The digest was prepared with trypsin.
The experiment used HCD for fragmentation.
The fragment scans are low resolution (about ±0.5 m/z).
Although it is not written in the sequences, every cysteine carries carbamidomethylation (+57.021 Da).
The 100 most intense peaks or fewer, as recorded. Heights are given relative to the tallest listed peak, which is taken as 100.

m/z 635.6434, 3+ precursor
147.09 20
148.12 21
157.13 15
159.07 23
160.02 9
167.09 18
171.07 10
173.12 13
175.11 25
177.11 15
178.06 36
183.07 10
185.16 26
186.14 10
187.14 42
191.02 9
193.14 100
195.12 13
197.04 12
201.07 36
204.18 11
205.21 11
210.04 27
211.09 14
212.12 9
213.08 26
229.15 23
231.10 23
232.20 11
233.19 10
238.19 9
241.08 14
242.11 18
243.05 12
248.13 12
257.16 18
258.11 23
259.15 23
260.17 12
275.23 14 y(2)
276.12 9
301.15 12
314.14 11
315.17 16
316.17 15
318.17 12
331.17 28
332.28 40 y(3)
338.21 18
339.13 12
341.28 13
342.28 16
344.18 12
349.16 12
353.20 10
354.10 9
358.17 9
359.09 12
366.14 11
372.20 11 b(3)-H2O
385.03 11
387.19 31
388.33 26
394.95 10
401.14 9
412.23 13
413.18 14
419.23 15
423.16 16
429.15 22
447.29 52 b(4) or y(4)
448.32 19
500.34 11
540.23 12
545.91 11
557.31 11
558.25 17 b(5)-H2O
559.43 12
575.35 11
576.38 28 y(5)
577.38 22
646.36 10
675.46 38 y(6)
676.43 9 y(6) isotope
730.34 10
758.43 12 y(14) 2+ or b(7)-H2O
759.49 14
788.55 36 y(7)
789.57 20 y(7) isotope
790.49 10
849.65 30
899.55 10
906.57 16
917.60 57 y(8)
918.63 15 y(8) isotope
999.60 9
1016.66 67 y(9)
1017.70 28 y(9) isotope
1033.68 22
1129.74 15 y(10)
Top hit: EEMGEEAIVELVEN[+0.9840]GKK
Conf.: high
Molecular formula: C80H133N19O32S; Theoretical neutral mass: 1903.9085 Da; Precursor error: -0.1 ppm; Intensity explained: 25%; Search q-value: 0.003; Observed mass: 1903.908 Da; Order not shown by the fragments: E1-A7, E13-N14